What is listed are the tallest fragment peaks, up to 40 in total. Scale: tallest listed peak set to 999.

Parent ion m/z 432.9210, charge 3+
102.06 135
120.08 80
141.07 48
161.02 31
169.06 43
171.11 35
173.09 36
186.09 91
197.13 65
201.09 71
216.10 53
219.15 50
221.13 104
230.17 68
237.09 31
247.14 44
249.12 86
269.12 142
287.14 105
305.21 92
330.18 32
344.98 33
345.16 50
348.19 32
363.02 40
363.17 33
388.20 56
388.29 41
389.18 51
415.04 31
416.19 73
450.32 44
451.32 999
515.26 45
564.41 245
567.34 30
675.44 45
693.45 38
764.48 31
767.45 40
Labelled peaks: 451.32 [y1 +K[+304.2071]], 564.41 [y2 +L], 693.45 [y3 +E], 764.48 [y4 +A], 186.09 [b2 +AN], 287.14 [b3 +T], 675.44 [y3-18], 169.06 [b2-17], 269.12 [b3-18], 416.19 [b4-18], 515.26 [b5-18], 171.11 [internal VA], 173.09 [internal AE-28], 201.09 [internal AE], 216.10 [internal NT], 219.15 [internal FV-28], 221.13 [internal TF-28], 247.14 [internal FV], 249.12 [internal TF], 330.18 [internal TFV-18], 345.16 [internal NTF-18], 348.19 [internal TFV], 363.17 [internal NTF], 102.06 [imm E], 120.08 [imm F], 305.21 [intact tag]
ID: ANTFVAELK[+304.2071] (near certain, 99%)
Modifications: a TMTpro tag on K9
Formula: C53[13C]7H98N12[15N]2O17
Monoisotopic mass: 1295.7410 Da
Precursor error: +0.1 ppm
Bond coverage: 6 of 8
Organism: Mus musculus
Neutral mass: 1295.741 Da

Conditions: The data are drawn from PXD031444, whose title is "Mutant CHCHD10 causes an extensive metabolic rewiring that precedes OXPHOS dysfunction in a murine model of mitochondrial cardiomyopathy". Sample from Mus musculus. Recorded for this sample: material: heart. The digestion used trypsin. How were the spectra acquired? On Orbitrap Fusion Lumos, using HCD.